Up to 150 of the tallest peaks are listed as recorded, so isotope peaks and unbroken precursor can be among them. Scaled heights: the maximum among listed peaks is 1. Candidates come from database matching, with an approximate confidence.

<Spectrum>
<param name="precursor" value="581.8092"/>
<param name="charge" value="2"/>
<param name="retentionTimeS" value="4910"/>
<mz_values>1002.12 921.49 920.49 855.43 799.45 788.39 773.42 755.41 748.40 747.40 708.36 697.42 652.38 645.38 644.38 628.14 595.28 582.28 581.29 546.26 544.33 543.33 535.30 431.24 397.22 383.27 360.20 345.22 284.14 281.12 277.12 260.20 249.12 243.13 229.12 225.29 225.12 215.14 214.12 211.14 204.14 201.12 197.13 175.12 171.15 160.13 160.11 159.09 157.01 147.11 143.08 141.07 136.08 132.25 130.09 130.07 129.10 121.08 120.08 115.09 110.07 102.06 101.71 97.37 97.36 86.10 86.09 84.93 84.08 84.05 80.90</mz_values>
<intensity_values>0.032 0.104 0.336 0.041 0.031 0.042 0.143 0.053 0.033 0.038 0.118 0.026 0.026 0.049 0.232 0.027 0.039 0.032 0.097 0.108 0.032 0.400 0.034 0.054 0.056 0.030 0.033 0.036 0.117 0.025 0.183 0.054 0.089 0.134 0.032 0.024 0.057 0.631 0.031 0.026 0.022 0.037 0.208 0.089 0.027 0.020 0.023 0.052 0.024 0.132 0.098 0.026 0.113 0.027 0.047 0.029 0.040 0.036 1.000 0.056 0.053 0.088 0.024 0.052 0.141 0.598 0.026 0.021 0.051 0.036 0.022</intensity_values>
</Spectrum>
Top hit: ELFETPWLK
How sure: very strong, 99%
Next best: none close
Modified residues: none; Calculated monoisotopic mass: 1161.6070 Da; Precursor error: -2.7 ppm; Intensity explained: 67%; Cleavages seen: 6 of 8; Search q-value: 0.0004; Organism: Paracoccus denitrificans
Peaks accounted for:
m/z 147.11: y1
m/z 260.20: y2
m/z 543.33: y4
m/z 644.38: y5
m/z 773.42: y6
m/z 920.49: y7
m/z 243.13: b2
m/z 129.10: y1-18
m/z 130.09: y1-17
m/z 755.41: y6-18
m/z 225.12: b2-18
m/z 102.06: a1
m/z 215.14: a2
m/z 249.12: internal FE-28
m/z 277.12: internal FE
m/z 284.14: internal PW
m/z 397.22: internal PWL
m/z 84.05: imm E-18
m/z 84.08: imm K-17
m/z 86.10: imm L/I
m/z 120.08: imm F
m/z 159.09: imm W
m/z 121.08: imm F isotope
m/z 544.33: y4 isotope
m/z 645.38: y5 isotope

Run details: Material from Paracoccus denitrificans SD1 was analysed. Recorded for this sample: material: cells. Digest: trypsin. The measurements used Orbitrap Exploris 480 as the mass spectrometer and HCD for fragmentation.